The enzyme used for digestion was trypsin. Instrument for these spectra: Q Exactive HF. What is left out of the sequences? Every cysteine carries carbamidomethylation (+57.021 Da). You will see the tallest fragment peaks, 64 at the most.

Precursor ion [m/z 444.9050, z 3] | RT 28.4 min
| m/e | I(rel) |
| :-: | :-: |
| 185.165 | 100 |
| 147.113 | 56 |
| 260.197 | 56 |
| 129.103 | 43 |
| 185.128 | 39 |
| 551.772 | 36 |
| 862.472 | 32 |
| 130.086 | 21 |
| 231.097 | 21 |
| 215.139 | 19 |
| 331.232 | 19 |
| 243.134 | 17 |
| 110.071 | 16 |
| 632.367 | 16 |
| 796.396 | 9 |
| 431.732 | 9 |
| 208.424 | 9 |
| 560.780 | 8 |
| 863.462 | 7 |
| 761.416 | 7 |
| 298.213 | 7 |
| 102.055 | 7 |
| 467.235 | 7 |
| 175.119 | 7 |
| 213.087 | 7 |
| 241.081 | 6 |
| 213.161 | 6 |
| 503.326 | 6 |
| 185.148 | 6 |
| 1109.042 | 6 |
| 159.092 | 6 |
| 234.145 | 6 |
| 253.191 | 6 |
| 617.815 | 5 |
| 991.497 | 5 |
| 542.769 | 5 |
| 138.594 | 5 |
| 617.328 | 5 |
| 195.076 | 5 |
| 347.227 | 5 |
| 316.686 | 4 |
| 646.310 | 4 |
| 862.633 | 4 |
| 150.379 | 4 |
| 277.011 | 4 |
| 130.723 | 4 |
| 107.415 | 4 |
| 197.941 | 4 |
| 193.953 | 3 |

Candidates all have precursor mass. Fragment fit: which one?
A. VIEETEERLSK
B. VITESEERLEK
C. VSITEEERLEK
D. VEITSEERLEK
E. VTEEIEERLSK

The answer is A, VIEETEERLSK. Matched b and y ions: 13 for A, 4 for B, 2 for C, 3 for D and 8 for E.

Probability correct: 99%
Fragment ions:
| m/z | ion |
|---|---|
| 147.113 | y1 +K |
| 234.145 | y2 +S |
| 347.227 | y3 +L |
| 503.326 | y4 +R |
| 632.367 | y5 +E |
| 316.686 | y5^2 |
| 761.416 | y6 +E |
| 862.472 | y7 +T |
| 431.732 | y7^2 |
| 991.497 | y8 +E |
| 560.780 | y9^2 +E |
| 617.328 | y10^2 +I |
| 213.161 | b2 +VI |
| 129.103 | y1-H2O |
| 130.086 | y1-NH3 |
| 551.772 | y9-H2O^2 |
| 185.165 | a2 |
| 213.087 | int ET-H2O |
| 215.139 | int IE-CO |
| 231.097 | int ET |
| 243.134 | int IE |
| 102.055 | imm(E) |